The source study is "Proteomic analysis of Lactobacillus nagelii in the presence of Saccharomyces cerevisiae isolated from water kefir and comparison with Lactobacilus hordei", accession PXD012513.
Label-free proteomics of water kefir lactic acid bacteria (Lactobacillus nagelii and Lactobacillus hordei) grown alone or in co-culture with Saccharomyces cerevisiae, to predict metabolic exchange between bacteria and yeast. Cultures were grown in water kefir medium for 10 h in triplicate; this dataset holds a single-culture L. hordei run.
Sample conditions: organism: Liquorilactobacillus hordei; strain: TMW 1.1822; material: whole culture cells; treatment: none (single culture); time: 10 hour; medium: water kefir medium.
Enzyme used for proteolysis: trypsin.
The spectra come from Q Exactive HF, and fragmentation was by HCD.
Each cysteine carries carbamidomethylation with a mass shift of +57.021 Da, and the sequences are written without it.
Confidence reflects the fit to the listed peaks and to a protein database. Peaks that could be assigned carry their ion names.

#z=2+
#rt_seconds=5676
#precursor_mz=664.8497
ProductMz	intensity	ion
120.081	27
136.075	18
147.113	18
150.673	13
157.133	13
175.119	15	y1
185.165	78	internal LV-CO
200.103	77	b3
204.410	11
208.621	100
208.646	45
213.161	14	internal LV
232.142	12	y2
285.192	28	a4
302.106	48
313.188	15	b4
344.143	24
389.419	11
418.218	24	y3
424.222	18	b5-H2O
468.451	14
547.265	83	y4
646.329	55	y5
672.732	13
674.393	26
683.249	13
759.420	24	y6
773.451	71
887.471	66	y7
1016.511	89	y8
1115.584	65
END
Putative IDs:
#1 AGAIEQLVEWGR: almost certain, 99%
Chemical formula: C59H93N17O18; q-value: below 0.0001; Stretches of unproven order: A1-A3